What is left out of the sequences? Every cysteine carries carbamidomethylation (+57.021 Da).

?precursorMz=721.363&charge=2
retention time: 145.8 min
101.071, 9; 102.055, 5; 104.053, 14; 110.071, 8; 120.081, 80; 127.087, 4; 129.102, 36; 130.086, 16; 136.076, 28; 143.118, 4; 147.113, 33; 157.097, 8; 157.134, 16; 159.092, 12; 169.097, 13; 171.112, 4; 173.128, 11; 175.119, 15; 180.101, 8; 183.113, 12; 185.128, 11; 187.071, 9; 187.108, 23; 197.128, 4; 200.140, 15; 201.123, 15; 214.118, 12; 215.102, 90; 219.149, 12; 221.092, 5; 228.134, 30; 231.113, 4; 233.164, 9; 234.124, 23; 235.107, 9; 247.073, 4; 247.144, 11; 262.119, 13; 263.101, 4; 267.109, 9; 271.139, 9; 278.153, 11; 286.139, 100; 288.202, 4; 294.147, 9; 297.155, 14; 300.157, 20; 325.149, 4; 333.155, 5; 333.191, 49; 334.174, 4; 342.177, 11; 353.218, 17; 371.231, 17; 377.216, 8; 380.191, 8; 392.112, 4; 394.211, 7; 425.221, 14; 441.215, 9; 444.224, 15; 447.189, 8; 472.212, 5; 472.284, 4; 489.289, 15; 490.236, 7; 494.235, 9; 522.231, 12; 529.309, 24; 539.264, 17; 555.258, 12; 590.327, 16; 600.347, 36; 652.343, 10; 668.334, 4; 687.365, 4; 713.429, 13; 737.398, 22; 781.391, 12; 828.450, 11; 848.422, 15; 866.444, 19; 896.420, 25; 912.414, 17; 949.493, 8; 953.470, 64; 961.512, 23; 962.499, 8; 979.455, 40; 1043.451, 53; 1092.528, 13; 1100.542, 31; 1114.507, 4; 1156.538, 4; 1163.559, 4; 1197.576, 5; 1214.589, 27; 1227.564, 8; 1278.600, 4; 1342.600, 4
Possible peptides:
1. AGVNFSEFTGVWK 0.99
Modified residues: none
Chemical formula: C68H96N16O19
Theoretical neutral mass: 1440.7038 Da
Explained intensity: 32%
Bond coverage: 8 of 12
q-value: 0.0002
Order not shown by the fragments: A1-V3, T9-V11
Peaks accounted for:
m/z 147.113: y1 +K
m/z 333.191: y2 +W
m/z 590.327: y5 +TGV
m/z 737.398: y6 +F
m/z 866.444: y7 +E
m/z 953.470: y8 +S
m/z 1100.542: y9 +F
m/z 1214.589: y10 +N
m/z 228.134: b3 +AGV
m/z 342.177: b4 +N
m/z 129.102: y1-H2O
m/z 130.086: y1-NH3
m/z 848.422: y7-H2O
m/z 325.149: b4-NH3
m/z 101.071: a2
m/z 200.140: a3
m/z 271.139: GVN internal
m/z 444.224: TGVW internal
m/z 102.055: E immonium
m/z 120.081: F immonium
m/z 159.092: W immonium
Probably mixed in: VDALM[Oxidation]DEINFMK (2+), giving b2 215.102, y2 278.153, b3 286.139, y3 425.221, y4 539.264, y6 781.391, y7 896.420, y8 1043.451, y9 1156.538, y11 1342.600

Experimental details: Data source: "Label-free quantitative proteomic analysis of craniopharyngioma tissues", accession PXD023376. The sample is from Homo sapiens. Sample conditions: material: tumor tissue; clinical group: papillary craniopharyngioma. Proteins were subjected to digestion with trypsin. Fragmentation by HCD; spectra measured on Q Exactive Plus.